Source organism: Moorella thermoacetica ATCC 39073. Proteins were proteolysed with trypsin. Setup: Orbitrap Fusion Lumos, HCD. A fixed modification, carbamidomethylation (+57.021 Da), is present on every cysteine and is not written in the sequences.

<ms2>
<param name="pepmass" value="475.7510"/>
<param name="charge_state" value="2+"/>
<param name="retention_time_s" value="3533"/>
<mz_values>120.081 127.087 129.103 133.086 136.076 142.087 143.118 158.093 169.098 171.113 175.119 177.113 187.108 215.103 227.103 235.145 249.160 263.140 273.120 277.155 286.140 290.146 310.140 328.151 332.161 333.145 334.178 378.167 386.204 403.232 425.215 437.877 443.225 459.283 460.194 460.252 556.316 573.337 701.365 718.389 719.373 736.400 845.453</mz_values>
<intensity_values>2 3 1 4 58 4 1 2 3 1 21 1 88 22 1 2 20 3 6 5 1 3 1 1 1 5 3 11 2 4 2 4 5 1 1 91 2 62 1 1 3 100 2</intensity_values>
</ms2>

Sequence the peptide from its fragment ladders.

The precursor m/z of 475.7510 at charge 2+ translates to a neutral mass of 949.487 Da.

Stepping through the y ions from the C-terminus, beginning from water plus a proton (19.018):
y1 175.119: +156.101 = R
y2 290.146: +115.027 = D
y3 403.232: +113.086 = L/I
y4 460.252: +57.020 = G
y5 573.337: +113.085 = L/I
y6 736.400: +163.063 = Y
Beyond the last y ion, up to the whole peptide (MH+): 214.09 = a gap that fits D + V (order open)

b series (read from the N-terminus; start 1.007, a proton):
b2 215.103: +214.096 = a gap that fits D + V (order open)
b3 378.167: +163.064 = Y

From these steps alone: <214.096>YLGLDR. L = Leu or Ile.

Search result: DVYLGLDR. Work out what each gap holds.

- DV: calculated 214.095, observed 214.096
Total: 949.487 Da calculated, 949.487 Da from the precursor.

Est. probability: 99%
Fragment matches:
- y1, 175.119
- y2, 290.146
- y3, 403.232
- y4, 460.252
- y5, 573.337
- y6, 736.400
- b2, 215.103
- b3, 378.167
- y1-NH3, 158.093
- y2-NH3, 273.120
- y3-NH3, 386.204
- y4-NH3, 443.225
- y6-H2O, 718.389
- y6-NH3, 719.373
- a2, 187.108
- internal LG-CO, 143.118
- internal LG, 171.113
- internal VY-CO, 235.145
- internal YL-CO, 249.160
- internal VY, 263.140
- internal YL, 277.155
- internal GLD, 286.140
- internal YLG, 334.178
- Imm-Y, 136.076